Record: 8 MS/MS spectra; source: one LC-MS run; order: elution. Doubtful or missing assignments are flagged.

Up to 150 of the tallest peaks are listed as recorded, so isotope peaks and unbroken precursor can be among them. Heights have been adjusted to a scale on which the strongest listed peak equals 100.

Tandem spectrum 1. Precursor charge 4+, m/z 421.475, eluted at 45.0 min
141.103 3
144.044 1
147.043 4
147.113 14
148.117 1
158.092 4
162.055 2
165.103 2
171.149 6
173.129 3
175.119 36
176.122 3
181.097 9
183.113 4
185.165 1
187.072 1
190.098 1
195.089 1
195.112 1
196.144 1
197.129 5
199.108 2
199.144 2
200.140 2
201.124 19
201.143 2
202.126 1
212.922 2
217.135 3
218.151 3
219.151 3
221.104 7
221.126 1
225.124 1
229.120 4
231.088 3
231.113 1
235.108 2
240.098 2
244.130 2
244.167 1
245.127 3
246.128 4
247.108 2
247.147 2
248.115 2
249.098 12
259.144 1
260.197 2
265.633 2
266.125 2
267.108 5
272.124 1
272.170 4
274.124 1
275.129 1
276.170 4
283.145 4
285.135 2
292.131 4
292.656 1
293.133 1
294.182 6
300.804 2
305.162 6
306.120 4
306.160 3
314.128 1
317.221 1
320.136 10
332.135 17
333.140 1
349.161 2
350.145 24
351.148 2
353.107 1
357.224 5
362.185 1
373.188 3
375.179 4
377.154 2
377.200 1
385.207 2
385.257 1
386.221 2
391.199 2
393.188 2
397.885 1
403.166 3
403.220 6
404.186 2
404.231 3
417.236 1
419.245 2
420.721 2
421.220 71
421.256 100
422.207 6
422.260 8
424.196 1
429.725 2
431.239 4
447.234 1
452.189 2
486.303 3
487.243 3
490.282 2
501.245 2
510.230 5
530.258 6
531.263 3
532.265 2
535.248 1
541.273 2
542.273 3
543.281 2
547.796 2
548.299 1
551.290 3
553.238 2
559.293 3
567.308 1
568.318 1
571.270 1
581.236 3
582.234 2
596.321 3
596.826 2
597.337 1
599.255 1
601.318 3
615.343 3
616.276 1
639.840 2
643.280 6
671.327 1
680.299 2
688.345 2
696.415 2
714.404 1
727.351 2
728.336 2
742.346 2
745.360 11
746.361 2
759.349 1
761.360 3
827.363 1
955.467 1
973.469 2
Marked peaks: 147.113 is y_1 +K, 218.151 is y_2 +A, 317.221 is y_3 +V, 696.415 is y_6 +GH[+57.0215]K, 417.236 is y_7++ +H, 547.796 is y_9++ +FN, 596.321 is y_10++ +P, 397.885 is y_10+++, 639.840 is y_11++ +S, 292.131 is b_2 +YQ, 200.140 is y_2-H2O, 201.124 is y_2-NH3, 148.117 is y_1 isotope, 202.126 is y_2-NH3 isotope, 293.133 is b_2 isotope, 548.299 is y_9++ isotope, 596.826 is y_10++ isotope
Best hit: YQLSPFNHGH[+57.0215]KVAK
Posterior probability: 20%
Other contenders: YQLSPFNHGHK[+57.0215]VAK (15%)
The site of the modification is ambiguous.

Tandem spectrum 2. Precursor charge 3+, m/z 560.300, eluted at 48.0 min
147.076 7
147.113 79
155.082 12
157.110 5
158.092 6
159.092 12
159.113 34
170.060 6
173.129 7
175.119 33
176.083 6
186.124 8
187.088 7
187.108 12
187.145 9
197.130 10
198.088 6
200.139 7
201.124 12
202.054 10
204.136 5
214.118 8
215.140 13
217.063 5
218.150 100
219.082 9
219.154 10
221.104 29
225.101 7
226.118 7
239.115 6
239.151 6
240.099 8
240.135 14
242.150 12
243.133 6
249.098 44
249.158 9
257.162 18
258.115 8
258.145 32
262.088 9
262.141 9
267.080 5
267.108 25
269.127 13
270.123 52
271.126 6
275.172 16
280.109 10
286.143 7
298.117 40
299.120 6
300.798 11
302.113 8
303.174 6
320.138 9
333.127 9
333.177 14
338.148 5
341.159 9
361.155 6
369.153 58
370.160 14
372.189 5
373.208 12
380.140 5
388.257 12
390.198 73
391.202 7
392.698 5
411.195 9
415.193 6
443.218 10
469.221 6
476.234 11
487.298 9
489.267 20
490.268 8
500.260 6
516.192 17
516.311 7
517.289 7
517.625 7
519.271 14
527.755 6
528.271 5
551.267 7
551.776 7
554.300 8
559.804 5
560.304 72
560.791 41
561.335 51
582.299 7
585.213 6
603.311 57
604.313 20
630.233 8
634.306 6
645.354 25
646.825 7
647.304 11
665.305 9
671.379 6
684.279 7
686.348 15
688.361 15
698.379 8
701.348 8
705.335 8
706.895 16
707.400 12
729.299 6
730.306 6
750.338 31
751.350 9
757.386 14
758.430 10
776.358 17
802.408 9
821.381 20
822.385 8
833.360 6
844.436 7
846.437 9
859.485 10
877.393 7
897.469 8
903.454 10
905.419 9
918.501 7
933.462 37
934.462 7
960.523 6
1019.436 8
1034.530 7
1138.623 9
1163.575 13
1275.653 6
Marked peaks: 147.113 is y_1 +K, 275.172 is y_2 +Q, 388.257 is y_3 +L, 516.311 is y_4 +Q, 645.354 is y_5 +E, 758.430 is y_6 +L, 859.485 is y_7 +T, 960.523 is y_8 +T, 671.379 is y_11++ +RPQ, 706.895 is y_12++ +A, 267.108 is b_2 +EH, 338.148 is b_3 +A, 1034.530 is b_9, 1163.575 is b_10 +E, 582.299 is b_10++, 257.162 is y_2-H2O, 258.145 is y_2-NH3, 698.379 is y_12-NH3++, 249.098 is b_2-H2O, 320.138 is b_3-H2O, 476.234 is b_4-H2O, 701.348 is b_6-H2O, 239.115 is a_2, 554.300 is precursor-H2O+++, 707.400 is y_12++ isotope
Best hit: EHARPQTTLEQLQK
Posterior probability: 99%

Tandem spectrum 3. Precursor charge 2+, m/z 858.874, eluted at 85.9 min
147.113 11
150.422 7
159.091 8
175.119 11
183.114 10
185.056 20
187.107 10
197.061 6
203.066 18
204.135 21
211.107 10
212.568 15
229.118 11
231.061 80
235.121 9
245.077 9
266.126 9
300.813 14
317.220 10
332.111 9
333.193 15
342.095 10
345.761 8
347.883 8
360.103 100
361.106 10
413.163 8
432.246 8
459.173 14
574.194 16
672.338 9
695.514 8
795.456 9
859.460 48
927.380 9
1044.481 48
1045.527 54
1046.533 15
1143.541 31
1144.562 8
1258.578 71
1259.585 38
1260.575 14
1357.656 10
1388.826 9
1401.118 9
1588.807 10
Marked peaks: 147.113 is y_1 +K, 204.135 is y_2 +G, 317.220 is y_3 +L, 432.246 is y_4 +D, 1044.481 is y_10, 1143.541 is y_11 +V, 1258.578 is y_12 +D, 1357.656 is y_13 +V, 231.061 is b_2 +DD, 360.103 is b_3 +E, 459.173 is b_4 +V, 574.194 is b_5 +D, 187.107 is y_2-NH3, 342.095 is b_3-H2O, 203.066 is a_2, 332.111 is a_3, 211.107 is int(EV-H2O), 229.118 is int(EV), 245.077 is int(DE), 361.106 is b_3 isotope, 1259.585 is y_12 isotope
Best hit: DDEVDVD[-18.0106]GTVEEDLGK
Posterior probability: 40%
Other contenders: DDEVDVDGT[-18.0106]VEEDLGK (20%); DDEVDVDGTVE[-18.0106]EDLGK (10%); DDEVDVDGTVEE[-18.0106]DLGK (10%)
The site of the modification is ambiguous.

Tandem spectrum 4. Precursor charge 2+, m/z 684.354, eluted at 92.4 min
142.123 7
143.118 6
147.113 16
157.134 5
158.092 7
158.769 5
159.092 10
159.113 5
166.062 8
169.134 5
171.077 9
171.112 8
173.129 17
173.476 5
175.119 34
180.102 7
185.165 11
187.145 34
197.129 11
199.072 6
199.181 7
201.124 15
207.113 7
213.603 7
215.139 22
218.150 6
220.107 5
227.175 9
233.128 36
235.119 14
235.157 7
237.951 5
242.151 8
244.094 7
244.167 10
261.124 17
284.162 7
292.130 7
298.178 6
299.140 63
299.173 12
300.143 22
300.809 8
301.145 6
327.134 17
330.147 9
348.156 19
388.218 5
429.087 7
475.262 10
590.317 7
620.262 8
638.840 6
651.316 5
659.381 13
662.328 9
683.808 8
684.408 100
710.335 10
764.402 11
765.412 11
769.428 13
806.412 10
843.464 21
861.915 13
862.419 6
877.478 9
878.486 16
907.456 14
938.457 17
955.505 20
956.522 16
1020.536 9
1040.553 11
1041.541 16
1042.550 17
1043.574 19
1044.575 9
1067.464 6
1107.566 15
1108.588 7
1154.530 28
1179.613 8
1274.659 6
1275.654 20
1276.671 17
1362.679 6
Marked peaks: 175.119 is y_1 +R, 475.262 is y_5, 659.381 is y_7 +AL, 806.412 is y_8 +M[+15.9949], 907.456 is y_9 +T, 1020.536 is y_10 +L, 1107.566 is y_11 +S, 261.124 is b_2 +PY, 348.156 is b_3 +S, 158.092 is y_1-NH3, 843.464 is y_9-CH4SO, 1043.574 is y_11-CH4SO, 330.147 is b_3-H2O, 233.128 is a_2, 1044.575 is y_11-CH4SO isotope
Best hit: PYSLTM[+15.9949]ALATGAR
Posterior probability: 99%

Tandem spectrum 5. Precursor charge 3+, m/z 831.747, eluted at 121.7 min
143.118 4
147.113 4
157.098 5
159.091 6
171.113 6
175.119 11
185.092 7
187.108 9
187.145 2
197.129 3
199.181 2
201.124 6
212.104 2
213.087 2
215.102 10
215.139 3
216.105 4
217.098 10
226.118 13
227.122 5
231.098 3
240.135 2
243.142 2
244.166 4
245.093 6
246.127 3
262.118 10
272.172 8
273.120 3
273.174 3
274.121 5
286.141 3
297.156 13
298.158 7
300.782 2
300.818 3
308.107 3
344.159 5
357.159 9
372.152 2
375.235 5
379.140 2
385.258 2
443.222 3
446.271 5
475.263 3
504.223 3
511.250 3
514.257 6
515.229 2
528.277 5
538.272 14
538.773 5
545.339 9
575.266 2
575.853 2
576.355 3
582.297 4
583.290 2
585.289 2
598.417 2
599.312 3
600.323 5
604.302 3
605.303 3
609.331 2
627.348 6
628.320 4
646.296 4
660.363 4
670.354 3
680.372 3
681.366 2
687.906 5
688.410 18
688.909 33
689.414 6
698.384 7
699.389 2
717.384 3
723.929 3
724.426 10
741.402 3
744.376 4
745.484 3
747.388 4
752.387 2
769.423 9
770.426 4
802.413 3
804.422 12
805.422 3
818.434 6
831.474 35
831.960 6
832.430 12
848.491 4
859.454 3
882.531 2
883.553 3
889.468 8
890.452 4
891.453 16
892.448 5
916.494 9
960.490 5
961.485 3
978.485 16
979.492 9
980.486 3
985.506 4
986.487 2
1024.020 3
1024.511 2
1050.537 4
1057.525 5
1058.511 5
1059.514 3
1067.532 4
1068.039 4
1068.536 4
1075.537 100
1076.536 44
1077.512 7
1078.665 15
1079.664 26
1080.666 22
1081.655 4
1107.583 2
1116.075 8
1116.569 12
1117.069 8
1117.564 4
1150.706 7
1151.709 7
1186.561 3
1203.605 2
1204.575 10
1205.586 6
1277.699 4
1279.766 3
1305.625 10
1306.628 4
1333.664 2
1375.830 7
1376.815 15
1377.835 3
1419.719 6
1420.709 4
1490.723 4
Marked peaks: 175.119 is y_1 +R, 475.263 is y_4 +SNV, 604.302 is y_5 +E, 717.384 is y_6 +L, 818.434 is y_7 +T, 889.468 is y_8 +A, 960.490 is y_9 +A, 1075.537 is y_10 +D, 538.272 is y_10++, 1419.719 is y_13 +SEK, 1490.723 is y_14 +A, 802.413 is y_15++ +L, 1024.020 is y_19++, 1067.532 is y_20++ +S, 1116.075 is y_21++ +P, 744.376 is y_21+++, 262.118 is b_2 +FN, 1057.525 is y_10-H2O, 1058.511 is y_10-NH3, 245.093 is b_2-NH3, 515.229 is int(PSGC[+57.0215]L), 538.773 is y_10++ isotope, 605.303 is y_5 isotope, 961.485 is y_9 isotope, 1059.514 is y_10-NH3 isotope, 1068.039 is y_20++ isotope, 1068.536 is y_20++ 2nd isotope, 1076.536 is y_10 isotope, 1116.569 is y_21++ isotope, 1117.069 is y_21++ 2nd isotope, 1117.564 is y_21++ 3rd isotope
Best hit: FNPSGC[+57.0215]LLLASEKDAATLESNVR with an M+1 precursor
Posterior probability: 55%
Other contenders: FN[+0.9840]PSGC[+57.0215]LLLASEKDAATLESNVR (35%)
Either deamidation, or the instrument picked a heavier isotope.

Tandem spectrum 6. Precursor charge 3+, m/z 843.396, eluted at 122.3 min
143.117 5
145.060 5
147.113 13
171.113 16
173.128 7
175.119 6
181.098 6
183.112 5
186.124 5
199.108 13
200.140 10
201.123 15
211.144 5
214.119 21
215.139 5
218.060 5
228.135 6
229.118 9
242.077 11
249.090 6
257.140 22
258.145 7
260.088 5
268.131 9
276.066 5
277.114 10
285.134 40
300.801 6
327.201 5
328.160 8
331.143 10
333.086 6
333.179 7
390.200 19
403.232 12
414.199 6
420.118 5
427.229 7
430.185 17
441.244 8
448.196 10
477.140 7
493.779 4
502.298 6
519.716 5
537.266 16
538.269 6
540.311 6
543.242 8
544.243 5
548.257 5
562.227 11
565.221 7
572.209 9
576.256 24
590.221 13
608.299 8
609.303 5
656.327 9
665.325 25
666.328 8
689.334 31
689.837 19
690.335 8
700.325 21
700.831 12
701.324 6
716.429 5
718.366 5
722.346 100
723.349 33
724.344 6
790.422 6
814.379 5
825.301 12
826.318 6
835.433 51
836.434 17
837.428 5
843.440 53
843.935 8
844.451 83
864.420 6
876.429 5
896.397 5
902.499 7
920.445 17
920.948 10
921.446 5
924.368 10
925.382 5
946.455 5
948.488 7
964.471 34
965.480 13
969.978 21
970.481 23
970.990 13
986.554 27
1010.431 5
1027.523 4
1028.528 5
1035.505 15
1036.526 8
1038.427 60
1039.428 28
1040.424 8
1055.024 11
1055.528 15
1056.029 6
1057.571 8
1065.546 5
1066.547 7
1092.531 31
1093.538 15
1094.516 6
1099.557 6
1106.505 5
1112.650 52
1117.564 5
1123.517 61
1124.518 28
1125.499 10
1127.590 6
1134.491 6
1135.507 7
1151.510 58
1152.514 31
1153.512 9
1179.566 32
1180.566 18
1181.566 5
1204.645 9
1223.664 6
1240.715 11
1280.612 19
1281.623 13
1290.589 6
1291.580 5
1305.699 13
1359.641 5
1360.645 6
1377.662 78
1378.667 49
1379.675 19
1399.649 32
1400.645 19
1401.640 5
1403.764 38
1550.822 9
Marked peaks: no ion series assigned
Best hit: not identified

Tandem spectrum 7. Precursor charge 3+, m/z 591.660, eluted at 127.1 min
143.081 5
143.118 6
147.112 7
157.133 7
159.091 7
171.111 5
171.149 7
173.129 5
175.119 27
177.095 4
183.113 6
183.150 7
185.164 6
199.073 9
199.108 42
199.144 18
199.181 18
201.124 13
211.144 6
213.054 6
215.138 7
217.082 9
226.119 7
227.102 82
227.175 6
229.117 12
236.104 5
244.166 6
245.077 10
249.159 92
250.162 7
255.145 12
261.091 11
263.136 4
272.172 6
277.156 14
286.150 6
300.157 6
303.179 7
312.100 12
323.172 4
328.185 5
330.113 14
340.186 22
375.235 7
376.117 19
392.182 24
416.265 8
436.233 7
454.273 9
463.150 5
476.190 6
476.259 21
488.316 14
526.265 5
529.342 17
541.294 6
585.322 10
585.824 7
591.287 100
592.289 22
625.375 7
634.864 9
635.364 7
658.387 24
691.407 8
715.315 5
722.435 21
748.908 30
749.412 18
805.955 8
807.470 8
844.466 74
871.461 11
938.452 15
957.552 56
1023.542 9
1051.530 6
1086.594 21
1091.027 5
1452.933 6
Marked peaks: no ion series assigned
Best hit: none found

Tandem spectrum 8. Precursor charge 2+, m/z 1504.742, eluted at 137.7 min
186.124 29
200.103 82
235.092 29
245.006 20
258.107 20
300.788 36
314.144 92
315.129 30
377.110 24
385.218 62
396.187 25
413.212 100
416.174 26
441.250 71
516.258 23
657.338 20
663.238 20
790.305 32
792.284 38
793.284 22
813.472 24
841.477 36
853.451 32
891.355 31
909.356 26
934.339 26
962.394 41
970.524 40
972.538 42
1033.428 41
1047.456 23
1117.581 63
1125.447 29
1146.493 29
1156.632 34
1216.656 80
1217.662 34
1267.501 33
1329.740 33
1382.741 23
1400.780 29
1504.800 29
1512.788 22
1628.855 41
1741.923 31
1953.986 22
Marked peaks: 235.092 is y_2 +TD, 909.356 is y_8, 1125.447 is y_10 +TD, 1267.501 is y_12 +AA, 200.103 is b_2 +AQ, 314.144 is b_3 +N, 413.212 is b_4 +V, 657.338 is b_6 +PF, 853.451 is b_8 +PV, 1382.741 is b_13, 1628.855 is b_15 +FV, 1741.923 is b_16 +I, 891.355 is y_8-H2O, 396.187 is b_4-NH3, 385.218 is a_4, 315.129 is int(GQE), 377.110 is int(TDC[+57.0215]), 416.174 is int(TGQE), 441.250 is int(VPFP)
Best hit: AQNVPFPVSTLVEFVIAATDC[+57.0215]TGQEVTD
Posterior probability: 90%

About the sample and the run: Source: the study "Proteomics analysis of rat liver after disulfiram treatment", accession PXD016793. Taxon: Rattus norvegicus. The sample was digested using trypsin. For these measurements the instrument was Q Exactive and fragmentation was done by HCD.